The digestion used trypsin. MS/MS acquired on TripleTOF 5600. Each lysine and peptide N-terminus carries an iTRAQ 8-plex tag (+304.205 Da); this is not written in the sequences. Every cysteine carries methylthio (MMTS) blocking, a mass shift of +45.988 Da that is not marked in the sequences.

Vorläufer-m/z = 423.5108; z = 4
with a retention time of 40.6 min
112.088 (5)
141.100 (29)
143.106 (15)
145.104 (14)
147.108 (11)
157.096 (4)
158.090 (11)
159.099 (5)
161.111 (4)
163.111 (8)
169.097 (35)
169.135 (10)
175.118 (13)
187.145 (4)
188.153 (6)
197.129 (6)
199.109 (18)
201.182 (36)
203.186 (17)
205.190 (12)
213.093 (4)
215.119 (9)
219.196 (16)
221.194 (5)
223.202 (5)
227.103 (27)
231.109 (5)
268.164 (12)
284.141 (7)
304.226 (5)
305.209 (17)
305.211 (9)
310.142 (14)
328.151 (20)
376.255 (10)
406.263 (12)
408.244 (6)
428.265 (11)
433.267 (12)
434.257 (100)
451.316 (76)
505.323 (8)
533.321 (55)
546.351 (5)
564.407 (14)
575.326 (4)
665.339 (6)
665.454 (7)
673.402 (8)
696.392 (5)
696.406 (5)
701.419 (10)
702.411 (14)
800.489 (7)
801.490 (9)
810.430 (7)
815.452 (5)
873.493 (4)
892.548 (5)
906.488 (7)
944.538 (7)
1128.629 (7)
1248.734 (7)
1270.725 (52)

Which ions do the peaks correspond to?
451.316 = y1+, 564.407 = y2+, 665.454 = y3+, 434.257 = b1+, 533.321 = b2+, 701.419 = b4+, 800.489 = b5+, 406.263 = a1+, 310.142 = PET-H2O internal, 328.151 = PET internal

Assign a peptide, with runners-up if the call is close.
EVPAVPETLK
Probability: 0.99

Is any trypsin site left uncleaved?
No, none.